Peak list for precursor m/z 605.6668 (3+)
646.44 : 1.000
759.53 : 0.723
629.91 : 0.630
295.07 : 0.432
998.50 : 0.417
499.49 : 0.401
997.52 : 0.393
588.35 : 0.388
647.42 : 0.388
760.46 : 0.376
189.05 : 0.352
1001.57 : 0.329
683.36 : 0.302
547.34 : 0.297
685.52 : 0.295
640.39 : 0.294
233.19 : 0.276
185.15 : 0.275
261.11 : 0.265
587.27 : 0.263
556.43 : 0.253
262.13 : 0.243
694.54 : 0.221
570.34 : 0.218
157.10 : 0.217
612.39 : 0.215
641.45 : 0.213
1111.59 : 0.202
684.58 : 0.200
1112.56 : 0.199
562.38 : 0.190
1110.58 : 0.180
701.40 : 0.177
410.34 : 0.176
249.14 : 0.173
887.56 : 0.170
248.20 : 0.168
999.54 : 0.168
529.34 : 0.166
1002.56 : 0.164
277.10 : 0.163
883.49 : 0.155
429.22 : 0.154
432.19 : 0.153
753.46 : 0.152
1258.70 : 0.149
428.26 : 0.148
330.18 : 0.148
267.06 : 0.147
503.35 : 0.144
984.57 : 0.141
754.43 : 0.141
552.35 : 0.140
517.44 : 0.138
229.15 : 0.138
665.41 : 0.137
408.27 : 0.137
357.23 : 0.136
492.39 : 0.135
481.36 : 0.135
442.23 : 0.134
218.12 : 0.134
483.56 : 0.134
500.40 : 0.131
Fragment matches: [(218.12, "y2"), (432.19, "y4"), (547.34, "y5"), (646.44, "y6"), (759.53, "y7"), (887.56, "y8"), (1001.57, "y9"), (185.15, "b2"), (701.40, "b8"), (984.57, "y9-NH3"), (612.39, "b7-H2O"), (157.10, "a2"), (683.36, "b14-H2O(2+) or b8-H2O"), (647.42, "y6 isotope"), (760.46, "y7 isotope"), (1002.56, "y9 isotope")]
Rank 1: IATTTAAALNQIVDDVAK
Posterior probability: 99%
Chemical formula: C78H135N21O28 | Precursor mass error: +0.0 ppm | Share of listed intensity explained: 33% | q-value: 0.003

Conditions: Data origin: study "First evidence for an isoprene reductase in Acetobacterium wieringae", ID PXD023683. Recorded for this sample: organism: enrichment culture (Acetobacterium wieringae and Comamonas sp.); material: cells; medium: H2/bicarbonate minimal medium; treatment: no isoprene; time: 10 days. The protease here was trypsin. The fragmentation method was HCD, and the measurements were made on Orbitrap Fusion Lumos. MS2 resolution: low (0.5 m/z tolerance).